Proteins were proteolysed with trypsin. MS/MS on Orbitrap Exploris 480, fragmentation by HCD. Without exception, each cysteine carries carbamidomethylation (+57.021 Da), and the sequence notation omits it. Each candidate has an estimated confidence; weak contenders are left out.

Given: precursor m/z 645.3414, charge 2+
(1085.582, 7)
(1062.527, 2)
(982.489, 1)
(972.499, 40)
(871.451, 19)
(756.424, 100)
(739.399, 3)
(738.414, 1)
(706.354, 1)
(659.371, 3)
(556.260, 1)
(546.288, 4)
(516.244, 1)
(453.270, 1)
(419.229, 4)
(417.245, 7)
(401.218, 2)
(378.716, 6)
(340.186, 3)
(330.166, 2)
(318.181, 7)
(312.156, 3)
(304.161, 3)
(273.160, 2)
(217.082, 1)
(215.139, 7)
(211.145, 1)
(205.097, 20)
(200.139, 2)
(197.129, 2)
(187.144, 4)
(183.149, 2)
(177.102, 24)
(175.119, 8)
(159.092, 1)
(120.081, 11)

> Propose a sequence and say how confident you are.
GFITDPLEIER
Confidence in the match: 99%
Lower-ranked matches: none found

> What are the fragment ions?
120.081  immonium F
175.119  y1
177.102  a2
183.149  internal-PL-CO
187.144  internal-IT-CO
197.129  internal-IT-H2O
205.097  b2
211.145  internal-PL
215.139  internal-IT
217.082  internal-TD
304.161  y2
312.156  internal-ITD-H2O
318.181  b3
330.166  internal-ITD
340.186  internal-PLE
378.716  y6++
401.218  b4-H2O
417.245  y3
419.229  b4
453.270  internal-PLEI
516.244  b5-H2O
546.288  y4
659.371  y5
738.414  y6-H2O
739.399  y6-NH3
756.424  y6
871.451  y7
972.499  y8
1085.582  y9

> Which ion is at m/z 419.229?
You are looking at b4 at m/z 419.229, which corresponds to the first 4 residues (GFIT), charge 1+.